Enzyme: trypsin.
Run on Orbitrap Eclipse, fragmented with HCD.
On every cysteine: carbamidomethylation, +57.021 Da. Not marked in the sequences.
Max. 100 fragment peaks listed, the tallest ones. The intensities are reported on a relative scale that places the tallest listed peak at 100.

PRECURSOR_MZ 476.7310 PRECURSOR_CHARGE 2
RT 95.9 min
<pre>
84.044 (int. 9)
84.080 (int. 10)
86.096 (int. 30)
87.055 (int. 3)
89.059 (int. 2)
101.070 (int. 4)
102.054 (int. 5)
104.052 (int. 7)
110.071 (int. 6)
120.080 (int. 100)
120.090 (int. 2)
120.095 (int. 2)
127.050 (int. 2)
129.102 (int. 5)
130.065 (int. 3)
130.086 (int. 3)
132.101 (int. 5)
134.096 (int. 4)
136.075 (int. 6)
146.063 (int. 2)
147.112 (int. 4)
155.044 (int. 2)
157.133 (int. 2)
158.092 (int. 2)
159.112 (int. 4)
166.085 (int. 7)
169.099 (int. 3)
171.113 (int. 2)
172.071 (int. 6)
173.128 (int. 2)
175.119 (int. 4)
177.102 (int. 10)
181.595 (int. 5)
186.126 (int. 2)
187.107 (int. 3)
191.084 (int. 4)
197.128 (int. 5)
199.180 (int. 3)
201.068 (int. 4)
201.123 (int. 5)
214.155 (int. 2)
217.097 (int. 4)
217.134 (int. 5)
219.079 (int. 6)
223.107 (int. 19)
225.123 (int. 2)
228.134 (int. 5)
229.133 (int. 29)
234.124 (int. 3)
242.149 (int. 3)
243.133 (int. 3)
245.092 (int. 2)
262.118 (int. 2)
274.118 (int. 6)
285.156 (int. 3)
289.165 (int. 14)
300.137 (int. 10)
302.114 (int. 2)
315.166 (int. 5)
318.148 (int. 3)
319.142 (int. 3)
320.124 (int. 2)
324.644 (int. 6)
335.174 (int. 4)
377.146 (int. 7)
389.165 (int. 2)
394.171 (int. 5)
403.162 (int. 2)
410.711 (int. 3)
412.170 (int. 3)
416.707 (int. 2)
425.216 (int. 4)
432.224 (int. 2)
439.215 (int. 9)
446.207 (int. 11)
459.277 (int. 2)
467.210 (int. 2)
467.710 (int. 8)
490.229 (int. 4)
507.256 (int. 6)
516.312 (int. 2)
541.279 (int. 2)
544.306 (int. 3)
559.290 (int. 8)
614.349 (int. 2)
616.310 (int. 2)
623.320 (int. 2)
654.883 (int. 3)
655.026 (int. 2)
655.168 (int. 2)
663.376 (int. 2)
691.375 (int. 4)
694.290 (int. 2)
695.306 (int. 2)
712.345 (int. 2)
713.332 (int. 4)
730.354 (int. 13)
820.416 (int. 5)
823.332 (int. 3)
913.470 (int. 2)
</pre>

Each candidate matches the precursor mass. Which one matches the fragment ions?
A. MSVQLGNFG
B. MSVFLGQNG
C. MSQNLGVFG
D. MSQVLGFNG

MSVQLGNFG, choice A. The number of matched b and y ions is 9 for A, 2 for B, 3 for C and 6 for D.

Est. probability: 99%
Annotation: [(84.044, "immonium Q-NH3"), (86.096, "immonium L/I"), (87.055, "immonium N"), (101.070, "immonium Q"), (104.052, "immonium M"), (120.080, "immonium F"), (159.112, "internal SV-CO"), (171.113, "internal LG"), (172.071, "internal GN"), (187.107, "internal SV"), (191.084, "a_2"), (201.068, "b_2-H2O"), (214.155, "internal QL-CO"), (219.079, "b_2"), (223.107, "y_2"), (228.134, "internal VQ"), (234.124, "internal NF-CO"), (242.149, "internal QL"), (262.118, "internal NF"), (285.156, "internal LGN"), (300.137, "b_3-H2O"), (315.166, "internal SVQ"), (318.148, "b_3"), (319.142, "y_3-H2O"), (320.124, "y_3-NH3"), (377.146, "y_4-NH3"), (394.171, "y_4"), (432.224, "internal LGNF"), (446.207, "b_4"), (490.229, "y_5-NH3"), (507.256, "y_5"), (541.279, "b_5-H2O"), (559.290, "b_5"), (616.310, "b_6"), (712.345, "b_7-H2O"), (713.332, "b_7-NH3"), (730.354, "b_7")]